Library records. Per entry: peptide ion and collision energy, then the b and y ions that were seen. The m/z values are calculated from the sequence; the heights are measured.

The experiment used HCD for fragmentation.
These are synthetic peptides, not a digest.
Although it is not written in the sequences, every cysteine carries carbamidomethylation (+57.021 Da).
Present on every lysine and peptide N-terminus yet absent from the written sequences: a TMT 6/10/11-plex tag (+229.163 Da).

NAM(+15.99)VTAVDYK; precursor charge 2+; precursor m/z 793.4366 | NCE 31
344.21 [240] = b(1)
376.28 [190] = y(1)
415.25 [230] = b(2)
539.34 [999] = y(2)
562.29 [120] = b(3)
654.37 [200] = y(3)
661.35 [100] = b(4)
753.43 [220] = y(4)
762.40 [110] = b(5)
824.47 [140] = y(5)
833.44 [60] = b(6)
925.52 [160] = y(6)
932.51 [50] = b(7)
1024.59 [70] = y(7)
1047.53 [170] = b(8)
1171.62 [20] = y(8)
1210.60 [10] = b(9)
1242.66 [20] = y(9)

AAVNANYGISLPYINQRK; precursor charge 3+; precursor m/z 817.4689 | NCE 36
266.69 [10] = y(2)++
301.21 [250] = b(1)
330.72 [20] = y(3)++
372.24 [390] = b(2)
376.28 [150] = y(1)
387.74 [20] = y(4)++
444.28 [10] = y(5)++
471.31 [310] = b(3)
532.38 [20] = y(2)
574.34 [420] = y(7)++
585.36 [340] = b(4)
630.88 [80] = y(8)++
656.39 [260] = b(5)
660.44 [30] = y(3)
674.40 [130] = y(9)++
730.94 [30] = y(10)++
759.45 [90] = y(11)++
770.44 [519] = b(6)
774.48 [90] = y(4)
840.99 [60] = y(12)++
887.56 [50] = y(5)
898.01 [60] = y(13)++
933.50 [180] = b(7)
990.52 [490] = b(8)
1038.07 [10] = b(17)++
1040.08 [40] = y(16)++
1050.63 [60] = y(6)
1075.60 [70] = y(17)++
1103.60 [100] = b(9)
1147.68 [999] = y(7)
1190.64 [120] = b(10)
1260.76 [80] = y(8)
1303.72 [40] = b(11)
1347.79 [220] = y(9)
1460.88 [30] = y(10)
1517.90 [90] = y(11)
1680.96 [30] = y(12)
1795.01 [20] = y(13)

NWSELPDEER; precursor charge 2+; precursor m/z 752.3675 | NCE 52
175.12 [999] = y(1)
304.16 [500] = y(2)
344.21 [919] = b(1)
433.20 [260] = y(3)
530.29 [230] = b(2)
548.23 [20] = y(4)
617.32 [260] = b(3)
645.28 [60] = y(5)
746.37 [170] = b(4)
758.37 [20] = y(6)

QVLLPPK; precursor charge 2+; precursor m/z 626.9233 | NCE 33
358.23 [170] = b(1)
376.28 [160] = y(1)
457.30 [160] = b(2)
473.33 [70] = y(2)
570.38 [999] = y(3)
683.47 [529] = y(4)
796.55 [40] = y(5)
895.62 [40] = y(6)

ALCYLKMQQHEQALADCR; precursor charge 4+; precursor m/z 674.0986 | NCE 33
175.12 [140] = y(1)
301.21 [110] = b(1)
335.15 [999] = y(2)
414.29 [120] = b(2)
450.18 [50] = y(3)
521.21 [100] = y(4)
550.25 [30] = y(9)++
574.32 [220] = b(3)
577.99 [70] = b(10)+++
604.37 [599] = b(6)++
621.00 [140] = b(11)+++
634.30 [130] = y(5)
663.69 [120] = b(12)+++
669.89 [230] = b(7)++
687.37 [50] = b(13)+++
705.33 [210] = y(6)
707.36 [20] = y(15)+++
733.92 [370] = b(8)++
737.39 [190] = b(4)
787.08 [20] = b(16)+++
797.95 [380] = b(9)++
833.39 [220] = y(7)
840.43 [20] = b(17)+++
850.47 [90] = b(5)
866.48 [40] = b(10)++
922.46 [20] = y(13)++
931.00 [30] = b(11)++
962.44 [200] = y(8)
1099.49 [70] = y(9)
1227.55 [20] = y(10)
1486.65 [10] = y(12)

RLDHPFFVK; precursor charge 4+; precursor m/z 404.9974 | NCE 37
251.15 [40] = b(4)+++
307.69 [999] = b(3)++
376.22 [539] = b(4)++
376.28 [480] = y(1)
386.27 [20] = b(1)
424.75 [110] = b(5)++
475.34 [260] = y(2)
498.28 [100] = b(6)++
571.82 [10] = b(7)++
614.38 [120] = b(3)
622.41 [140] = y(3)
751.44 [60] = b(4)
769.48 [30] = y(4)

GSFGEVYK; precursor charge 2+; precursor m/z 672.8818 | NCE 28
287.19 [250] = b(1)
374.22 [589] = b(2)
376.28 [769] = y(1)
521.29 [420] = b(3)
539.34 [619] = y(2)
578.31 [130] = b(4)
638.41 [619] = y(3)
707.36 [999] = b(5)
806.42 [739] = b(6)
824.47 [440] = y(5)
969.49 [500] = b(7)
971.54 [220] = y(6)
1058.57 [240] = y(7)

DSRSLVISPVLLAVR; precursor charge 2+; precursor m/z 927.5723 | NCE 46
175.12 [999] = y(1)
274.19 [110] = y(2)
345.20 [300] = b(1)
432.23 [60] = b(2)
458.31 [110] = y(4)
500.80 [150] = b(7)++
544.32 [300] = b(8)++
571.39 [50] = y(5)
588.33 [80] = b(3)
592.85 [320] = b(9)++
642.38 [350] = b(10)++
698.92 [90] = b(11)++
755.48 [170] = y(14)++
767.51 [120] = y(7)
788.45 [60] = b(5)
840.52 [40] = b(14)++
854.55 [160] = y(8)
887.51 [160] = b(6)
967.63 [110] = y(9)
1000.60 [70] = b(7)
1066.70 [70] = y(10)
1179.78 [60] = y(11)
1266.81 [90] = y(12)
1283.75 [60] = b(10)

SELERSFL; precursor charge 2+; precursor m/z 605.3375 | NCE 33
132.10 [108] = y(1)
279.17 [270] = y(2)
317.20 [162] = b(1)
366.20 [54] = y(3)
422.74 [999] = b(5)++
446.24 [432] = b(2)
447.24 [54] = y(7)++
466.26 [378] = b(6)++
522.30 [432] = y(4)
539.79 [486] = b(7)++
559.33 [405] = b(3)
651.35 [81] = y(5)
688.37 [540] = b(4)
764.43 [270] = y(6)
893.47 [135] = y(7)

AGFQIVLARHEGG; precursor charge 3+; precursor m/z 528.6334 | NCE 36
120.08 [100] = imm(F)
133.06 [20] = y(2)
301.21 [30] = b(1)
313.65 [20] = y(6)++
358.23 [190] = b(2)
370.20 [90] = y(7)++
399.16 [60] = y(4)
419.73 [70] = y(8)++
476.27 [10] = y(9)++
505.30 [460] = b(3)
555.26 [60] = y(5)
593.37 [100] = b(9)++
626.30 [350] = y(6)
633.36 [999] = b(4)
661.90 [60] = b(10)++
739.38 [739] = y(7)
746.44 [370] = b(5)
838.45 [460] = y(8)
845.51 [80] = b(6)
951.54 [120] = y(9)

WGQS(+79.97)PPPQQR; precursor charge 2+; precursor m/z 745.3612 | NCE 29
175.12 [60] = y(1)
303.18 [20] = y(2)
416.25 [70] = b(1)
473.27 [40] = b(2)
528.29 [30] = y(4)
601.33 [50] = b(3)
625.34 [40] = y(5)
722.39 [999] = y(6)
768.33 [40] = b(4)
1074.47 [10] = y(9)

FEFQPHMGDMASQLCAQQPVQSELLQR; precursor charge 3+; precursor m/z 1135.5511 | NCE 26
760.85 [143] = b(11)++
868.39 [285] = b(13)++
924.93 [428] = b(14)++
1004.95 [285] = b(15)++
1040.47 [143] = b(16)++
1069.60 [856] = y(9)
1104.50 [571] = b(17)++
1168.53 [999] = b(18)++
1197.66 [143] = y(10)
1556.78 [143] = y(13)

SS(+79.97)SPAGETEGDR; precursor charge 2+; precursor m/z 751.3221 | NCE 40
175.12 [999] = y(1)
317.20 [350] = b(1)
347.17 [430] = y(3)
476.21 [60] = y(4)
484.20 [40] = b(2)
577.26 [270] = y(5)
763.32 [60] = y(7)
925.39 [50] = b(7)
931.41 [350] = y(9)
1018.44 [290] = y(10)